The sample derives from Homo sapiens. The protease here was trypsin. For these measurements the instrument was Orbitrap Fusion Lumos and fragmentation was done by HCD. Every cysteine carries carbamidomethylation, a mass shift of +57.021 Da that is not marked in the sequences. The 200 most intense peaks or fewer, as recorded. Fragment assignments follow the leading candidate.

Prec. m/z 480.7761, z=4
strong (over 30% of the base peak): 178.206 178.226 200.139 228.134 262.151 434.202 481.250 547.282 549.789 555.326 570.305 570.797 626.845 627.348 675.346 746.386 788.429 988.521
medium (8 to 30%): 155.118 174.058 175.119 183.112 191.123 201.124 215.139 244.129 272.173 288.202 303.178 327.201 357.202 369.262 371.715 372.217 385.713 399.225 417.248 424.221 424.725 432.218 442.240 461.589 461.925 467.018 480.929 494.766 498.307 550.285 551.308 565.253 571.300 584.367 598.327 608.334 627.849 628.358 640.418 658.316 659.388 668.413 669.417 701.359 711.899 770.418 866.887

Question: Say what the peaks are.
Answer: 175.119: y1+; 303.178: y2+; 432.218: y3+; 570.305: y8++; 626.845: y9++; 711.899: y11++; 369.262: b3+; 498.307: b4+; 555.326: b5+; 668.413: b6+; 640.418: a6+; 399.225: int IVEG; 627.348: y9++ M+1; 627.849: y9++ M+2; 669.417: b6+ M+1

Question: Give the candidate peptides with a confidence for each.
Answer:
1) RIVEGILK(+114.04)RPPDEQR (99%)